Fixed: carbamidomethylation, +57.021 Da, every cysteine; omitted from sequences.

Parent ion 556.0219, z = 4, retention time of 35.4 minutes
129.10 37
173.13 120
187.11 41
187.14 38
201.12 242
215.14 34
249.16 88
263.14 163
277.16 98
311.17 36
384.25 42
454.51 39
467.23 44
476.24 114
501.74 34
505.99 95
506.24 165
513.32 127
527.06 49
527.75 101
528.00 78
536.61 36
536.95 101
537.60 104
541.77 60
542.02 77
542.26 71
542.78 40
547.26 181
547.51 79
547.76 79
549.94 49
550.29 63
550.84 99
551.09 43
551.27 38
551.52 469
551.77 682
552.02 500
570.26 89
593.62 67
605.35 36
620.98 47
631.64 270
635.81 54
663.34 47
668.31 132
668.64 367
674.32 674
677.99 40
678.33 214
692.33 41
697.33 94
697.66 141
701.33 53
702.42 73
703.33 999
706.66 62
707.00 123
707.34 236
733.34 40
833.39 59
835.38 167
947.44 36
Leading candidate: LSQNLSLDHFDEHGDPLQR
Certainty: probable
Calculated monoisotopic mass: 2220.0560 Da
Fragment assignments:
703.33	y18³⁺
551.77	precursor-NH3⁴⁺
674.32	y17³⁺
552.02	precursor-NH3⁴⁺ M+1
551.52	precursor-H2O⁴⁺
631.64	y16³⁺
201.12	b2
506.24	y17⁴⁺ M+1
513.32	y4
173.13	a2
476.24	y8²⁺
527.75	y18⁴⁺
505.99	y17⁴⁺
570.26	b15³⁺
528.00	y18⁴⁺ M+1
593.62	y15³⁺
833.39	y14²⁺
635.81	b11²⁺
467.23	y8-H2O²⁺
311.17	b3-H2O

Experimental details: Sample details: run type: standard. The fragments were produced by HCD. Material: synthetic peptides.